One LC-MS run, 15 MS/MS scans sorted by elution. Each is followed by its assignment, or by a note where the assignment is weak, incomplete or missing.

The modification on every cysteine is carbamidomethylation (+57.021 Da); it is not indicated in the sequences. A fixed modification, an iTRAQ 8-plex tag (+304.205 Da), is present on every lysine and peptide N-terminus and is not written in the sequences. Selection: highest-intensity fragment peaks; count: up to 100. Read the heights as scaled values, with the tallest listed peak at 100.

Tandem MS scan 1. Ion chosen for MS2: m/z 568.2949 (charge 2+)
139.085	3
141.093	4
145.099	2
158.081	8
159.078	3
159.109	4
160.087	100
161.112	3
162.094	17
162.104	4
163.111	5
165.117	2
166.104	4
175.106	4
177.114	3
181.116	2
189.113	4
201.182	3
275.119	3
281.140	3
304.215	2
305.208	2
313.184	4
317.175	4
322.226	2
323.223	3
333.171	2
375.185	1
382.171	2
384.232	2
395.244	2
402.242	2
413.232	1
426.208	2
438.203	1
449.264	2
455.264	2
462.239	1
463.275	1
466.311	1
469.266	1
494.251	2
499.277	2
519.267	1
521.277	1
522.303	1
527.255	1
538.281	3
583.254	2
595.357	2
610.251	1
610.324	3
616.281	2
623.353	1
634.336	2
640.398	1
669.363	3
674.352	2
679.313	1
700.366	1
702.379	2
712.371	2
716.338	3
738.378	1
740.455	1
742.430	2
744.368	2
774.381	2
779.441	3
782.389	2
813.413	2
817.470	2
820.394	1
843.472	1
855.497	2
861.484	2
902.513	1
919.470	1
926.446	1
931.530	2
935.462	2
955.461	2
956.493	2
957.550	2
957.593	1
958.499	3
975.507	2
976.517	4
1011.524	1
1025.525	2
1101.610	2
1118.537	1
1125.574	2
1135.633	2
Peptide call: unidentified

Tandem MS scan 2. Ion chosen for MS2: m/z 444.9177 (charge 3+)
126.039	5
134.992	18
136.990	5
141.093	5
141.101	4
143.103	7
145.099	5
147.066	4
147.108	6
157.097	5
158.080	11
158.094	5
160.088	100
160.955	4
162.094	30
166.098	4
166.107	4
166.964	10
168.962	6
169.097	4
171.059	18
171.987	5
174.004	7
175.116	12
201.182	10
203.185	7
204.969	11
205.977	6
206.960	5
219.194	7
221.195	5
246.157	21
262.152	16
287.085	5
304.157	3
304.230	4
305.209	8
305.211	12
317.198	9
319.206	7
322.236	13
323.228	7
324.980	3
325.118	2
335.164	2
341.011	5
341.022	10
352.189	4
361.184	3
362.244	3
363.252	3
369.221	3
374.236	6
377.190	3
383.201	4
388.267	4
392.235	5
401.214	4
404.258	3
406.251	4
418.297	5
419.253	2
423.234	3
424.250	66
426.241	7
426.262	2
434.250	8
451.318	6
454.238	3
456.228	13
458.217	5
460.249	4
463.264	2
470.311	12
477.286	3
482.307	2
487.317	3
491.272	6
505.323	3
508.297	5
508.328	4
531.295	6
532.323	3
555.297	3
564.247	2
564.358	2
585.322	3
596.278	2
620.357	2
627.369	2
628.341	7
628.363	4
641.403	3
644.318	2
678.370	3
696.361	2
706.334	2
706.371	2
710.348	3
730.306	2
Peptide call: no reliable match

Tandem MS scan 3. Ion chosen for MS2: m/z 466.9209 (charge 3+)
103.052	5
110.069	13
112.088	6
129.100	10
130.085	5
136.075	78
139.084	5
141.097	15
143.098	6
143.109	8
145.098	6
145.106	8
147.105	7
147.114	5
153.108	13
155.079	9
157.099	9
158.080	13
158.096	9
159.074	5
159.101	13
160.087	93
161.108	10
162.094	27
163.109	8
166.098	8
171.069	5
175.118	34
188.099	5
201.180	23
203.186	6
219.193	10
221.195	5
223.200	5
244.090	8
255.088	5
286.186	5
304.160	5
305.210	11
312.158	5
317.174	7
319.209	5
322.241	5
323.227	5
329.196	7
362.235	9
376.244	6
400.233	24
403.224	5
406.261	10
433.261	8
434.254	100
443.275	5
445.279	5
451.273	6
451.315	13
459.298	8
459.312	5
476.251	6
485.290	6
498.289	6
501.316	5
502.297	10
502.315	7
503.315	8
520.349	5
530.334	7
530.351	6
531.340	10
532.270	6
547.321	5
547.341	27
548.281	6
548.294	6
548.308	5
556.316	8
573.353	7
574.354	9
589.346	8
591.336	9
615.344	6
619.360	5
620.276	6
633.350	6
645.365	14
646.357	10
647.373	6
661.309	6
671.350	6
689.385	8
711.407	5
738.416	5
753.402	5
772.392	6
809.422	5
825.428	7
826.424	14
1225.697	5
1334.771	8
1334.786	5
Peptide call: ENVYLTAER
Confidence: likely, 75%
Runners-up: none close
Marked peaks:
ion	m/z
Imm-Y	136.075
y1	175.118
y3^2	188.099
y2	304.160
whole tag	305.210
a1	406.261
b1	434.254
y4	476.251
b2	548.294
a3	619.360
b3	647.373

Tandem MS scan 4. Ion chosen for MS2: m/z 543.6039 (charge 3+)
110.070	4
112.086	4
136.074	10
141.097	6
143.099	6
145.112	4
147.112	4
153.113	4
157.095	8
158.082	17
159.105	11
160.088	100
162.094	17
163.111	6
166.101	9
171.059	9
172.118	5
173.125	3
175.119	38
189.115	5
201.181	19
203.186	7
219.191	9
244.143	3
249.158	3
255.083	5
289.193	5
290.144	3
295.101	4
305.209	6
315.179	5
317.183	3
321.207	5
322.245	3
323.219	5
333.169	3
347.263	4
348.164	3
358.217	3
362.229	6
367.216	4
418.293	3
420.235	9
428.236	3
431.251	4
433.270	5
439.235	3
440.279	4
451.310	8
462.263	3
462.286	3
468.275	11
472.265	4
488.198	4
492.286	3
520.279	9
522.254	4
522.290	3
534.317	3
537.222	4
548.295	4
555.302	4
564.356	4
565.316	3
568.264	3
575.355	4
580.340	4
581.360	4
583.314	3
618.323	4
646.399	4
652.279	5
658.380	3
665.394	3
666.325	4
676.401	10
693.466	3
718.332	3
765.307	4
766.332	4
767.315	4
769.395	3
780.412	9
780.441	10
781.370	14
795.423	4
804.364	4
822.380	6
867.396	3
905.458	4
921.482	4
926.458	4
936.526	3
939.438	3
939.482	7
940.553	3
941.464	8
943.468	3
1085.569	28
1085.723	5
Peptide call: GCADNMTLTVSR
Confidence: likely, 75%
Runners-up: none close
Marked peaks:
ion	m/z
Imm-R-NH3	112.086
y1	175.119
y2-H2O	244.143
b1	362.229
y4	462.263
a3	565.316
y5	575.355
y6-H2O	658.380
y6	676.401
b5-H2O	804.364
b5	822.380
y8	921.482

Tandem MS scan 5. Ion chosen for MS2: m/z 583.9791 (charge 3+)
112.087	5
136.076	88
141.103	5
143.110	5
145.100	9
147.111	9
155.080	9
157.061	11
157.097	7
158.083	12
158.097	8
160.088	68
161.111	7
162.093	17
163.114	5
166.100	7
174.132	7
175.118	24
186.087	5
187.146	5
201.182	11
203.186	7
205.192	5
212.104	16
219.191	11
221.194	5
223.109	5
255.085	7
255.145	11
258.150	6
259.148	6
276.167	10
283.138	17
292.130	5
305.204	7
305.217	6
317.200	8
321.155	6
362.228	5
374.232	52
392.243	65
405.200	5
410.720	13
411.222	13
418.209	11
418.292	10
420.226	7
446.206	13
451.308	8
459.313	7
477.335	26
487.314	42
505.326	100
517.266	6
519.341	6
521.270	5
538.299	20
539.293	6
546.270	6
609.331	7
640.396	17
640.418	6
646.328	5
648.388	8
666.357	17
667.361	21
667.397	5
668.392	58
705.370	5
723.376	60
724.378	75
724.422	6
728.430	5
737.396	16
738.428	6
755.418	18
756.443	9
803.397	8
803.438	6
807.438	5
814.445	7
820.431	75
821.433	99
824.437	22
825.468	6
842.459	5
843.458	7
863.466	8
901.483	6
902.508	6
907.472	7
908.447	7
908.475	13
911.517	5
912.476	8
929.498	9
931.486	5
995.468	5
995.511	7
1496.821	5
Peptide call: none found

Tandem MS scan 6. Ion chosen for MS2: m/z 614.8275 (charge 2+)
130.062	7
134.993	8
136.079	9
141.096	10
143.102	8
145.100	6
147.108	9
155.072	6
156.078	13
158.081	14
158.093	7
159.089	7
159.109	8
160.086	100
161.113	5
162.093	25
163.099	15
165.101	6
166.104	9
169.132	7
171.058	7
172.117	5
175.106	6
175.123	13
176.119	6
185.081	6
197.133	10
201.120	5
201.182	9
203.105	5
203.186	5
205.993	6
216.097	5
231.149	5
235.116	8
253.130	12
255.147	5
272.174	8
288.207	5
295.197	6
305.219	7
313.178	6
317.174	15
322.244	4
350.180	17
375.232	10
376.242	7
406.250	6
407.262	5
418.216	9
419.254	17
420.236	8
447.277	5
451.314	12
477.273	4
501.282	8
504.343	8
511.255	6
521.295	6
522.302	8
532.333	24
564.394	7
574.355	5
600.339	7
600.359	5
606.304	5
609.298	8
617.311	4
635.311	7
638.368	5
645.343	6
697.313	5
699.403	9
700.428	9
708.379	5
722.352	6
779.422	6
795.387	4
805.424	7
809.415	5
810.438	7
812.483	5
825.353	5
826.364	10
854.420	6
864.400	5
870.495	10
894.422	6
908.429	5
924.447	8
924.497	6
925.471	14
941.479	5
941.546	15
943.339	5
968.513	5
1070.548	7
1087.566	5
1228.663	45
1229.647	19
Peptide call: DTFADSLR
Confidence: long shot, 35%
Runners-up: none close
Marked peaks:
ion	m/z
y1-NH3	158.093
y2	288.207
y3	375.232
b1	420.236
b2	521.295
precursor-NH3^2	606.304
y6	708.379
y7	809.415
b5	854.420

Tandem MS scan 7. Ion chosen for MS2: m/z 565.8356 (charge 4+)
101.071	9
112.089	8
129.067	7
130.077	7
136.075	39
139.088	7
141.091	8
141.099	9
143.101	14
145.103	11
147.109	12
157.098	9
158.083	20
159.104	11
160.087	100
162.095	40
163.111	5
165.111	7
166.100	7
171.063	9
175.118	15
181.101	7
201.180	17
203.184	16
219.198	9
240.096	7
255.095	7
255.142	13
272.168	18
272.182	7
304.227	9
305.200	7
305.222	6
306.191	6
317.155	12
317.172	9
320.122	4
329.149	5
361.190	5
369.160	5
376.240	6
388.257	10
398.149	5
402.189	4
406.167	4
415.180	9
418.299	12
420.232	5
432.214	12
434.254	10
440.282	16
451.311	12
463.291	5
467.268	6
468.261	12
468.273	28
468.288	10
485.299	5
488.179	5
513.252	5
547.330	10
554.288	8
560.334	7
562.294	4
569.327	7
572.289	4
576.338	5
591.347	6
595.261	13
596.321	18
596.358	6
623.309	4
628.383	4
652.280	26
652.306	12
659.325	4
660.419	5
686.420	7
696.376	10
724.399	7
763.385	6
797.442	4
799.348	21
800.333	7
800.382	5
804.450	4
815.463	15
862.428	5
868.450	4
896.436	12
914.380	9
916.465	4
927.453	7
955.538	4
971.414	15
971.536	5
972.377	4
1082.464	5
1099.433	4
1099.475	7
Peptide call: not identified

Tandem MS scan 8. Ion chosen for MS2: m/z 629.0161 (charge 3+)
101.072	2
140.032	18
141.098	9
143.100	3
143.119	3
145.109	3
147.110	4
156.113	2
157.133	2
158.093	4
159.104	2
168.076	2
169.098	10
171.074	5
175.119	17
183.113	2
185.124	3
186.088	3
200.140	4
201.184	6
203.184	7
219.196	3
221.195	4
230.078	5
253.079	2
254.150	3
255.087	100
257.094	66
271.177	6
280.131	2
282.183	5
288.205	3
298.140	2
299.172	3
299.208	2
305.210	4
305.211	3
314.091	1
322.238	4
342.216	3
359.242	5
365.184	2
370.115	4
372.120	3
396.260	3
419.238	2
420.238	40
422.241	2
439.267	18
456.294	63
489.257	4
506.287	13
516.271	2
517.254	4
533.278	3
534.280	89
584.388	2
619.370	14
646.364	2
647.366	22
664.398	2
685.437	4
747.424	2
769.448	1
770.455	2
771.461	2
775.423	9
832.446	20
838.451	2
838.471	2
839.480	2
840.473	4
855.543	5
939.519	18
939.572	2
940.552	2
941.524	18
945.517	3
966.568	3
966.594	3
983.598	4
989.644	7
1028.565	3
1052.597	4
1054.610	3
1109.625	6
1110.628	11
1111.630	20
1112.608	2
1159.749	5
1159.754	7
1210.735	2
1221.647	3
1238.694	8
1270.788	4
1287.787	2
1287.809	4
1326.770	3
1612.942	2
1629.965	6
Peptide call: unknown

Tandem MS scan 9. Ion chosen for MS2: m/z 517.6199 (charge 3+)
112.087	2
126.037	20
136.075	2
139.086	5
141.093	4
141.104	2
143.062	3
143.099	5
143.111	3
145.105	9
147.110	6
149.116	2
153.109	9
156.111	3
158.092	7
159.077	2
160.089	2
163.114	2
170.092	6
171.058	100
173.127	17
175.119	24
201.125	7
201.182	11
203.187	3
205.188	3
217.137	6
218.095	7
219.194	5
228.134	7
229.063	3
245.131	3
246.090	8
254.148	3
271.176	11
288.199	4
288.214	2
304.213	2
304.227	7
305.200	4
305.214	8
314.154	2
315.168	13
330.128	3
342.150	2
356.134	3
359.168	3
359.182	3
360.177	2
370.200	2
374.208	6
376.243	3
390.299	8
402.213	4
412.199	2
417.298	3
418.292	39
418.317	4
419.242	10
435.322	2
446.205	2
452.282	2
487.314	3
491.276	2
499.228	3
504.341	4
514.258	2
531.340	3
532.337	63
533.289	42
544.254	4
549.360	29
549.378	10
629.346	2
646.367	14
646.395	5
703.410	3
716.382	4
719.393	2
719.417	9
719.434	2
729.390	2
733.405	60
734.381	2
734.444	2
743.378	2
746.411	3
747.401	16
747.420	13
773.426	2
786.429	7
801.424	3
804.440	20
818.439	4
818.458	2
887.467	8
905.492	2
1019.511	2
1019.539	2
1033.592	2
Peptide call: IGGESVGDLMIR
Confidence: toss-up, 40%
Runners-up: none close
Marked peaks:
ion	m/z
Imm-R-NH3	112.087
y1-NH3	158.092
y1	175.119
y2-NH3	271.176
y2	288.199
whole tag	305.214
y5-H2O^2	315.168
a1	390.299
y3-NH3	402.213
b1	418.292
y3	419.242
a3	504.341
b3	532.337
y5-H2O	629.346
y7-NH3	786.429
y9	1019.511
b8	1019.539

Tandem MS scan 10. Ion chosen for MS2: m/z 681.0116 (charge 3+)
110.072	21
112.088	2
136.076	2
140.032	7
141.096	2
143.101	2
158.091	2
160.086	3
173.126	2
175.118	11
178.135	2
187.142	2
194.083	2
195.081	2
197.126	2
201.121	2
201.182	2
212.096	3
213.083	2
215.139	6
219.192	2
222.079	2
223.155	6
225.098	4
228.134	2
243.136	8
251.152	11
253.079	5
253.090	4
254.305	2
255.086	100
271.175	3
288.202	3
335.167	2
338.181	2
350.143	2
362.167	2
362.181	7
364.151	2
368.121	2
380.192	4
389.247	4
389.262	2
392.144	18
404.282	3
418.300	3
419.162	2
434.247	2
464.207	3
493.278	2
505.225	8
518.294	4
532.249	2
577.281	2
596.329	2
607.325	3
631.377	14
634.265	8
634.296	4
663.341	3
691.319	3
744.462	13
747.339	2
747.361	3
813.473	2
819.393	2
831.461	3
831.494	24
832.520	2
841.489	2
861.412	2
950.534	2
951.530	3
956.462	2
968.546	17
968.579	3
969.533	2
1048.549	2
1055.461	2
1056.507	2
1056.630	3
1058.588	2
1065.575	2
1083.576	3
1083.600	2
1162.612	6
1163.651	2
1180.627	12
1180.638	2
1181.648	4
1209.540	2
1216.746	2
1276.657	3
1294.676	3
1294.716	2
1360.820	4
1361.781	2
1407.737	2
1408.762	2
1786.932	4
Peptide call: unknown

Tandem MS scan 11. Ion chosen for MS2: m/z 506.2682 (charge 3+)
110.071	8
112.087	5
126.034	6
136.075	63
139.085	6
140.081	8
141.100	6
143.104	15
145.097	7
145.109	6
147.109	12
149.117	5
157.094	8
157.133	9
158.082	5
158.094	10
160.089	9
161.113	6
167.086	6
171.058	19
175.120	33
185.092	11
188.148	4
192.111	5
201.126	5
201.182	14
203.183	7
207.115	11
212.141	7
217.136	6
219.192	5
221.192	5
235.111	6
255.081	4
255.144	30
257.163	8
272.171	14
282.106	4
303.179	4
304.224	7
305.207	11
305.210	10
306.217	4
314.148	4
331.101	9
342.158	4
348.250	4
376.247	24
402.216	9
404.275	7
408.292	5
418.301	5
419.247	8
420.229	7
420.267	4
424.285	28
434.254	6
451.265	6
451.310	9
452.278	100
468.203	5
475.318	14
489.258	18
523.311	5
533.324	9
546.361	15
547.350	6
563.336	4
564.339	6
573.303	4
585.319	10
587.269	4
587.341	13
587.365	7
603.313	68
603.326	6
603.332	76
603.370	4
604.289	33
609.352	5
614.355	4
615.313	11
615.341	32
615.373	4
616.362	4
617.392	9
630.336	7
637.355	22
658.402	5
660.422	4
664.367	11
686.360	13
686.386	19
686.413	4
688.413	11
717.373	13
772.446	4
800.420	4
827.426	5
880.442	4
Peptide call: FYALDPSFPR
Confidence: likely, 65%
Runners-up: none close
Marked peaks:
ion	m/z
Imm-R-NH3	112.087
Imm-Y	136.075
y1-NH3	158.094
y1	175.120
y2-NH3	255.144
y2	272.171
y3-NH3	402.216
y3	419.247
a1	424.285
b1	452.278
y5-H2O	585.319
a2	587.341
y5	603.326
b2	615.341
b3	686.386

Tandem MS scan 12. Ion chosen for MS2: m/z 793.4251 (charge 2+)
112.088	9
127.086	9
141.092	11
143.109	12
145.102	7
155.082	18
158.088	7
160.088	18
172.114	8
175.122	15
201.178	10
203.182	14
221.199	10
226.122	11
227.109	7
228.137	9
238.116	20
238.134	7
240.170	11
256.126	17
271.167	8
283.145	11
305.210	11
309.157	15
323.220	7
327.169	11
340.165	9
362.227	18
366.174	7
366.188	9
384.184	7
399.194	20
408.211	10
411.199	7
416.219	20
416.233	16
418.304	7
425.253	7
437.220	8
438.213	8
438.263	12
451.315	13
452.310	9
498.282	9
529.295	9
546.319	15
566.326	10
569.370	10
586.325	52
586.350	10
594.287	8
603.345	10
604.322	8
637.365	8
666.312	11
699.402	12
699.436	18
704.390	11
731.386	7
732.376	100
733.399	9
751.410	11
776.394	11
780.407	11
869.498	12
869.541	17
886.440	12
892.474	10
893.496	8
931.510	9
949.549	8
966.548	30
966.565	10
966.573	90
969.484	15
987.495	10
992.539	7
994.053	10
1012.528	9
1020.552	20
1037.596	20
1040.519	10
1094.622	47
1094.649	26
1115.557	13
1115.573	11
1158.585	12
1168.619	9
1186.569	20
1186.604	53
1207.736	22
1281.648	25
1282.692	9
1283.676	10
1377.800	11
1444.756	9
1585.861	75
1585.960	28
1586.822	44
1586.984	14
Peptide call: unassigned

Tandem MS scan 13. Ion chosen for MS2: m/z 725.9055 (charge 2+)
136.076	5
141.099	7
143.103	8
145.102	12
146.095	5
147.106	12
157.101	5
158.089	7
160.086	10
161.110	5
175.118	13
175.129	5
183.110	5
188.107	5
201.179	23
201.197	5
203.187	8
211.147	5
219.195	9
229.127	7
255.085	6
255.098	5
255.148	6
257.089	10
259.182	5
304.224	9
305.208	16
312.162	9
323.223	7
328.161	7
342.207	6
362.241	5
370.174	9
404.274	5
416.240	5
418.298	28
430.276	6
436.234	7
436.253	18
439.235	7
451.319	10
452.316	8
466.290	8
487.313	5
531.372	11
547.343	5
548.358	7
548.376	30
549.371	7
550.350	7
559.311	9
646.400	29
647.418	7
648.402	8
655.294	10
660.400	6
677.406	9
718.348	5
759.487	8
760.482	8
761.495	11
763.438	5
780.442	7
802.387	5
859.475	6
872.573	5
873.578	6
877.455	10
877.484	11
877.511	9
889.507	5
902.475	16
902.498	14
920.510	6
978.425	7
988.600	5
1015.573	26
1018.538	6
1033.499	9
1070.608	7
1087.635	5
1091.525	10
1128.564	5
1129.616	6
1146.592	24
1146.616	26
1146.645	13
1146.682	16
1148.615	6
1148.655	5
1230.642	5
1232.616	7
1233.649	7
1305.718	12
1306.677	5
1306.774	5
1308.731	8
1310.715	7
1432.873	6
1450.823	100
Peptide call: no peptide assigned

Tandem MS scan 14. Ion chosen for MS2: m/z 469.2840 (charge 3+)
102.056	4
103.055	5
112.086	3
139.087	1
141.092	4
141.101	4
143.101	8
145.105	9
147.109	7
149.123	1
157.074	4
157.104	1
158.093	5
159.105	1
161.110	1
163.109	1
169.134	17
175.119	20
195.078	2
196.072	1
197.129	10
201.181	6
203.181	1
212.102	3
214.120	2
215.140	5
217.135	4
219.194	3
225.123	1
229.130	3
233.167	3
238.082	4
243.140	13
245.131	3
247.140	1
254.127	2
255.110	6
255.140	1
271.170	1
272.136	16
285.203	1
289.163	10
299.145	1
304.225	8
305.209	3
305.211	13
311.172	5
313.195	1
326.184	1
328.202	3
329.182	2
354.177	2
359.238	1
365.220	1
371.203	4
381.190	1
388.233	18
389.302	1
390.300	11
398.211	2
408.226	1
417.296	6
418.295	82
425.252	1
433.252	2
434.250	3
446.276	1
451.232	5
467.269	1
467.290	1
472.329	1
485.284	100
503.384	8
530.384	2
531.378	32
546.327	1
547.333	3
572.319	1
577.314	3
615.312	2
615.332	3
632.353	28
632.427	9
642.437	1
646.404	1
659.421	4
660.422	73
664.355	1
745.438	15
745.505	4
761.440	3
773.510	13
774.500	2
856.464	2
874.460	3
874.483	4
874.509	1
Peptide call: unidentified

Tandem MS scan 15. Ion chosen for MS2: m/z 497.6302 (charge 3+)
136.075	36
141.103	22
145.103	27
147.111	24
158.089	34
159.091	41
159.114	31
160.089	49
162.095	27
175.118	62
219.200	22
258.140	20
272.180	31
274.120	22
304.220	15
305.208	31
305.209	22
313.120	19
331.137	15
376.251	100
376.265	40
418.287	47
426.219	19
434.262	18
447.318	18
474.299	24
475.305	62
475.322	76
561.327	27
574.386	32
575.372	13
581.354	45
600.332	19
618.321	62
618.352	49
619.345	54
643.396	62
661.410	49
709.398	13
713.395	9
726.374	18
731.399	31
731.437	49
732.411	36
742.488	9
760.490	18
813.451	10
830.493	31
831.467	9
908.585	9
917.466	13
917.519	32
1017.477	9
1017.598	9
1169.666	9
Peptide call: AVVSVLGSWLR
Confidence: toss-up, 45%
Runners-up: none close
Marked peaks:
ion	m/z
Imm-W	159.091
y1	175.118
b1	376.251
a2	447.318
b2	475.322
b3	574.386
y5-H2O	600.332
b4-H2O	643.396
b4	661.410
b5-H2O	742.488
b5	760.490
y7-NH3	813.451
y7	830.493
y8	917.519

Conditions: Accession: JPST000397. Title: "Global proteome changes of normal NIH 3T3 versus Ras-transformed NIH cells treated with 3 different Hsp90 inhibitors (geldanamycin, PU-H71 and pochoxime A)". Sample organism: Mus musculus. Sample conditions: material: cultured fibroblast cells; time: 24 h treatment; medium: DMEM with 10% fetal bovine serum; mixed in run: normal NIH-3T3 and Ras-transformed NIH-3T3 cells treated with vehicle (DMSO), geldanamycin, PU-H71 or pochoxime A. Proteolysis: trypsin. Which instrument? TripleTOF 5600.